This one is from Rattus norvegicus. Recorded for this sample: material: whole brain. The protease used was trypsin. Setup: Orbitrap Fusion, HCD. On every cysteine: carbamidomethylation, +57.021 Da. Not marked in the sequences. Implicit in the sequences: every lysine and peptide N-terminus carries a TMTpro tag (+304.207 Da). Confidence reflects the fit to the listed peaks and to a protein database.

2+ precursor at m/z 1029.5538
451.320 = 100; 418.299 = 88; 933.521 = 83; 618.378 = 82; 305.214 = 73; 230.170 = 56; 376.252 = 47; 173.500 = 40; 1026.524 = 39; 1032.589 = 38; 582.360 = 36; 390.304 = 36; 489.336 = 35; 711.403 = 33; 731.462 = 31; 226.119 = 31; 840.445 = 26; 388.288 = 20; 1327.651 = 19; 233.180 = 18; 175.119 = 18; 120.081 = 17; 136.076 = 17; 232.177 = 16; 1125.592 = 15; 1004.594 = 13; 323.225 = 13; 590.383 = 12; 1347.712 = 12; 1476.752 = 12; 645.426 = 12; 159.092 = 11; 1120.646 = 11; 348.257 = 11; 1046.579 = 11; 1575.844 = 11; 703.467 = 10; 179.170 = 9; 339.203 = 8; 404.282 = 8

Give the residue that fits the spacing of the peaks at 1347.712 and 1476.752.
Difference 129.040, in line with glutamate (E) (residue mass 129.043).

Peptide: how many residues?
It has 12 residues.

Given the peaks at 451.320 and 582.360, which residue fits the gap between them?
The gap comes to 131.040. The residue that fits is methionine (M), residue mass 131.040.

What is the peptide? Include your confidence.
LAEISDVWEEMK, secure, 99%

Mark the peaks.
451.320,y1
582.360,y2
711.403,y3
840.445,y4
1026.524,y5
1125.592,y6
1327.651,y8
418.299,b1
489.336,b2
618.378,b3
731.462,b4
933.521,b6
1032.589,b7
1347.712,b9
1476.752,b10
390.304,a1
590.383,a3
703.467,a4
1004.594,a7
159.092,imm W
305.214,whole tag

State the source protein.
Spectrin beta chain (Sptbn1, A6JQC5), residues 1037 to 1048.

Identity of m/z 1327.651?
The peak at m/z 1327.651 belongs to y8, i.e. the last 8 residues (SDVWEEMK), charge 1+.

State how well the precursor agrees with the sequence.
A theoretical m/z of 1029.5573 puts the error at -3.4 ppm.